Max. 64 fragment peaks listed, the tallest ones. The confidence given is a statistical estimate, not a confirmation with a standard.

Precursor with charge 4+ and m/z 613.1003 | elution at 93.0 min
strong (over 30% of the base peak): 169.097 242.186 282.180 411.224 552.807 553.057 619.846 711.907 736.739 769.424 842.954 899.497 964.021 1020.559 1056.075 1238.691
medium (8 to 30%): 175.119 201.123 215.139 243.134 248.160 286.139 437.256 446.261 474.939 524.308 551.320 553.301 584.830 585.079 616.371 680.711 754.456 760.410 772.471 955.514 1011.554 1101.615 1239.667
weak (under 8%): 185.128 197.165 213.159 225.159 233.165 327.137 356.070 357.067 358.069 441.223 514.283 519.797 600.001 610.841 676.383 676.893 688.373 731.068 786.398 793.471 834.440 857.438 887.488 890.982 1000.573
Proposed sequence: LKPALELFDAIHTLDRPSLATK [confident, 99%]
Modifications: none | Calculated mass: 2448.3740 Da | Error: -0.8 ppm | Matched intensity: 86% | From protein: Pyridoxal phosphate homeostasis protein (Pden_2762, A1B5Q2) | Residues: 84-105 | Protein's organism: Paracoccus denitrificans | Neutral mass: 2448.372 Da
Fragment matches: internal-PA = 169.097; internal-AL = 185.128; internal-SL = 201.123; internal-TL = 215.139; b2-NH3 = 225.159; b2 = 242.186; internal-LE = 243.134; y2 = 248.160; internal-PAL = 282.180; internal-PALE = 411.224; y13 3+ = 474.939; internal-PALEL = 524.308; y10 2+ = 551.320; y20 4+ = 552.807; y20 4+ M+1 = 553.057; y21 4+ = 584.830; y21 4+ M+1 = 585.079; y16 3+ = 600.001; y11-H2O 2+ = 610.841; y6 = 616.371; y11 2+ = 619.846; y12 2+ = 676.383; y18 3+ = 680.711; y13 2+ = 711.907; y20 3+ = 736.739; y7-H2O = 754.456; y14-H2O 2+ = 760.410; y14 2+ = 769.424; y7 = 772.471; y15-NH3 2+ = 834.440; y15 2+ = 842.954; y8 = 887.488; y16-NH3 2+ = 890.982; y16 2+ = 899.497; y17-NH3 2+ = 955.514; y17 2+ = 964.021; y9 = 1000.573; y18-H2O 2+ = 1011.554; y18 2+ = 1020.559; y19 2+ = 1056.075; y10 = 1101.615; y11 = 1238.691

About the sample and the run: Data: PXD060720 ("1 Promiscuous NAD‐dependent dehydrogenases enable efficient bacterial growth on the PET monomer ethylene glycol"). Sample origin: Paracoccus denitrificans SD1. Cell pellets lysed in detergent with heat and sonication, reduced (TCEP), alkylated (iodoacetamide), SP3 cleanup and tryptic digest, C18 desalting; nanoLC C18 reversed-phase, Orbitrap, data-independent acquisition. The sample: material: cells. Digestion: trypsin. How were the spectra acquired? On Orbitrap Exploris 480, using HCD.